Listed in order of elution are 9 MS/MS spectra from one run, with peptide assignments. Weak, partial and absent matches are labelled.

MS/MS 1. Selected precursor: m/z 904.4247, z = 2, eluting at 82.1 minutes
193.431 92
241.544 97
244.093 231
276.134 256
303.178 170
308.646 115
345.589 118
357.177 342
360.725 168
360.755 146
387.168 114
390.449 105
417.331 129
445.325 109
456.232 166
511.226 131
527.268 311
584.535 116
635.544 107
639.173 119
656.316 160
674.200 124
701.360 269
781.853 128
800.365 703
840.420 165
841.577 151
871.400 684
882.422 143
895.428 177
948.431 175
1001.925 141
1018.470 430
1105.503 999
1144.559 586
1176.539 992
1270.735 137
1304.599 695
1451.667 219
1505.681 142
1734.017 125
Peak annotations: y4 (456.23); y5 (527.27); y6 (656.32); y8 (800.37); y9 (871.40); y10 (1018.47); y11 (1105.50); y12 (1176.54); y13 (1304.60); y14 (1451.67); b3 (357.18); y15-NH3++ (781.85); int DQ (244.09); int QF (276.13)
Likeliest peptide: LDQFQASFAGSEAGHSR (confident, 99%)
Modified residues: none | Monoisotopic mass: 1806.8285 Da | Precursor mass error: +3.5 ppm | Intensity explained: 60% | Taxon: Chlorobaculum tepidum

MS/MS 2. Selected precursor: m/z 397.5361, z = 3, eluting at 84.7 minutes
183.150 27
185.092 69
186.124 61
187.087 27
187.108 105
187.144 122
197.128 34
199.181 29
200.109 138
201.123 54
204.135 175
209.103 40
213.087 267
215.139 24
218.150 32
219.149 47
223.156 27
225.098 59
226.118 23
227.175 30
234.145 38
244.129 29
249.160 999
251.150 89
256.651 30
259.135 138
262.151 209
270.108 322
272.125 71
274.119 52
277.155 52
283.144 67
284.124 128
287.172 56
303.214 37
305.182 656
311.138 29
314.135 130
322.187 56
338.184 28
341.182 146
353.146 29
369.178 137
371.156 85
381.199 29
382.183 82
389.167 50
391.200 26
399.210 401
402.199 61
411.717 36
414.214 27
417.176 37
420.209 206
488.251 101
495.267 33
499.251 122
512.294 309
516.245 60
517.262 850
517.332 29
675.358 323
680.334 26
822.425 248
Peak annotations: y2 (303.21); y5 (675.36); y5++ (338.18); b3 (417.18); b4 (516.25); a4 (488.25)
Likeliest peptide: EWTVGEWRK (leaning, 70%)

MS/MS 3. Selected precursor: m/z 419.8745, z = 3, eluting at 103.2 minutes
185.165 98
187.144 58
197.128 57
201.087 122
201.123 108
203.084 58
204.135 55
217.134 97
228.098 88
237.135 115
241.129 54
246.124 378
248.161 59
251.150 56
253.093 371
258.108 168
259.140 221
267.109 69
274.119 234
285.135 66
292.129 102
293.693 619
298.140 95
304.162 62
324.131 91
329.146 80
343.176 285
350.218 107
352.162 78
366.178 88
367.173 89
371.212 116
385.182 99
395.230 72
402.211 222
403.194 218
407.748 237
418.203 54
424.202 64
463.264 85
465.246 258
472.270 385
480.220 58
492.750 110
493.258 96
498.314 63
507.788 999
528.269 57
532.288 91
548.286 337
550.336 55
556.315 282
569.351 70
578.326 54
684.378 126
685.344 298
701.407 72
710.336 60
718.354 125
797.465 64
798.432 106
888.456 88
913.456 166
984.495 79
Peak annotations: y4 (548.29); y5 (685.34); y5++ (343.18); y6 (798.43); y7 (913.46); y8 (984.50); y8++ (492.75); y9++ (528.27); b2 (203.08); b3 (274.12); b7 (710.34); a3 (246.12); int AAD (258.11); int AAAD (329.15); int DLH (366.18)
Likeliest peptide: MAAADLHELMR (confident, 99%)
Modified residues: none | Monoisotopic mass: 1256.6006 Da | Precursor mass error: +0.9 ppm | Intensity explained: 26% | Taxon: Chlorobaculum tepidum

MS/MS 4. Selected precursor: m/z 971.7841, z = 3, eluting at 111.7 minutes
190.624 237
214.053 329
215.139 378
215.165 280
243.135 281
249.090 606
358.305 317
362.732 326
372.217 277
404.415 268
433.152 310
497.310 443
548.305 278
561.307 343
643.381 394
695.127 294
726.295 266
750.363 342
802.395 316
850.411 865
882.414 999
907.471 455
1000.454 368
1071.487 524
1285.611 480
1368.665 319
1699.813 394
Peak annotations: y8 (750.36); y10 (1000.45); y11 (1071.49); y13 (1285.61); y17++ (882.41); b2 (249.09); y14-CH4SO (1368.67); y17-CH4SO (1699.81); y17-CH4SO++ (850.41)
Likeliest peptide: TM(ox)TDALGTEITPPHM(ox)TIASYGGTGTAMR (tentative, 60%)

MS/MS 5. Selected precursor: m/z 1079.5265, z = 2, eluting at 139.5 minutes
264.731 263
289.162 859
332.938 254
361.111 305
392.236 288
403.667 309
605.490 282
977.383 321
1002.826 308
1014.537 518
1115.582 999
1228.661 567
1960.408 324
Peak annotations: y3 (289.16); y10 (1014.54); y11 (1115.58); y12 (1228.66)
Likeliest peptide: FLM(ox)ETEYITGQVINVDGGR (tentative, 60%)

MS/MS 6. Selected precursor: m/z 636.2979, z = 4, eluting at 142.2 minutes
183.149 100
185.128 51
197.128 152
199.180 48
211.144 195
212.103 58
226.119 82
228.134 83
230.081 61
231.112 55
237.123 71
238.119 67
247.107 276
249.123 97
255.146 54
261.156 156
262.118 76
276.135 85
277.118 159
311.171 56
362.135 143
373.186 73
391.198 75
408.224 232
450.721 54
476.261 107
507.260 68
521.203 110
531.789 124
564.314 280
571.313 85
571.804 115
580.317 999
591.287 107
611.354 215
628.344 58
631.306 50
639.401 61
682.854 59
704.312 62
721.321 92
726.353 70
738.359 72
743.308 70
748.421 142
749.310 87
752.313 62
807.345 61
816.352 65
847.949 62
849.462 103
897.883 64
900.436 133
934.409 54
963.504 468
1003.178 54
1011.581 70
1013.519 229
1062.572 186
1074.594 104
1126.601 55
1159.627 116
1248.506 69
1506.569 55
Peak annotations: y2 (261.16); y3 (408.22); y5 (564.31); b3 (276.14); b16++ (816.35); b17++ (897.88); y3-NH3 (391.20); b16-H2O++ (807.35)
Likeliest peptide: GAFESGMTSAHHYPGTYLAGVFNK (fairly confident, 90%)
Modified residues: none | Monoisotopic mass: 2541.1747 Da | Precursor mass error: -4.8 ppm | Intensity explained: 13% | Taxon: Chlorobaculum tepidum

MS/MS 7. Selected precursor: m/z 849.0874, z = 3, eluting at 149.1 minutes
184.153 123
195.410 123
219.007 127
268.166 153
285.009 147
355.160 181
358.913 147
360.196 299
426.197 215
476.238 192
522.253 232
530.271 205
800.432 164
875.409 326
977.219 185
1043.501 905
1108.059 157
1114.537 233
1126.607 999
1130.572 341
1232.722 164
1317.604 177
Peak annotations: y4 (476.24); y9 (875.41); y11 (1043.50); y11++ (522.25); y12 (1114.54); b9 (800.43); b13 (1130.57); int PAV (268.17); int PAGE (355.16); int PAGEA (426.20)
Likeliest peptide: FGVSAAPAVMAGAVMAAPAGEAAAAEEK (tentative, 60%)

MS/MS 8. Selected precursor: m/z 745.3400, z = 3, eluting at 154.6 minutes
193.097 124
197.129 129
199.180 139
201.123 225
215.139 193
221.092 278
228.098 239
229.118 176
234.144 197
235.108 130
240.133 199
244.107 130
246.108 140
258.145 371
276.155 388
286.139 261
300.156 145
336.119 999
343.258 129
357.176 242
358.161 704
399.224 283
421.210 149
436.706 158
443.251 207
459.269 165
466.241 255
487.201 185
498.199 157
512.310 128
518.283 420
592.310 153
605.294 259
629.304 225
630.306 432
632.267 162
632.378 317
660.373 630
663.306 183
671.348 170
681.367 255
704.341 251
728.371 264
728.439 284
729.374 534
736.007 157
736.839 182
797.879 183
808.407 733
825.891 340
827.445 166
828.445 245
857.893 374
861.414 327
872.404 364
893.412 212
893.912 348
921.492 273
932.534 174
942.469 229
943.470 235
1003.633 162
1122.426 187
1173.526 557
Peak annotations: y4 (459.27); y7 (872.40); y7++ (436.71); y10++ (605.29); y14++ (857.89); y15++ (893.41); b2 (221.09); b3 (336.12); y6-CH4SO (671.35); y7-CH4SO (808.41); y8-CH4SO (921.49); y14-CH4SO++ (825.89); y15-CH4SO++ (861.41); a2 (193.10); y15++ isotope (893.91)
Likeliest peptide: YGDLAGWFDSHLHEM(ox)GLNR (fairly confident, 90%)
Modified residues: oxidation on M15 | Monoisotopic mass: 2233.0011 Da | Precursor mass error: -1.3 ppm | Intensity explained: 30% | Taxon: Chlorobaculum tepidum

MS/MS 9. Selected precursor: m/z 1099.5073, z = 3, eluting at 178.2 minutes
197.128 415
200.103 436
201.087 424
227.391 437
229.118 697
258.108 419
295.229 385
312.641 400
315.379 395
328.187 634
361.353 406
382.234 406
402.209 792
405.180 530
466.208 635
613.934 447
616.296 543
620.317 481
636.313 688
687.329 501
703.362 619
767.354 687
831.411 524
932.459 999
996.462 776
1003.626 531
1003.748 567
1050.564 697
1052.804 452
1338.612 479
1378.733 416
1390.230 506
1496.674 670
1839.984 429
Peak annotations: y4 (466.21); y6 (636.31); y7 (767.35); y9 (996.46); y12 (1338.61); y14 (1496.67); b7 (687.33); y4-CH4SO (402.21); y8-CH4SO (831.41); y9-CH4SO (932.46); int AAD (258.11); int LGM(ox)S (405.18)
Likeliest peptide: AAITSDQIAQAADFFSYGTNDLTQMGLGM(ox)SR (tentative, 60%)

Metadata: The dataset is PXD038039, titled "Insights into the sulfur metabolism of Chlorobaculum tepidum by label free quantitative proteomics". The sample is from Chlorobaculum tepidum TLS. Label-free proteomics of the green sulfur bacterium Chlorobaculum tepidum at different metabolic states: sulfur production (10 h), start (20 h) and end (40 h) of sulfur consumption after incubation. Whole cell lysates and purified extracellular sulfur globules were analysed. Enzyme: trypsin. Fragmented by HCD.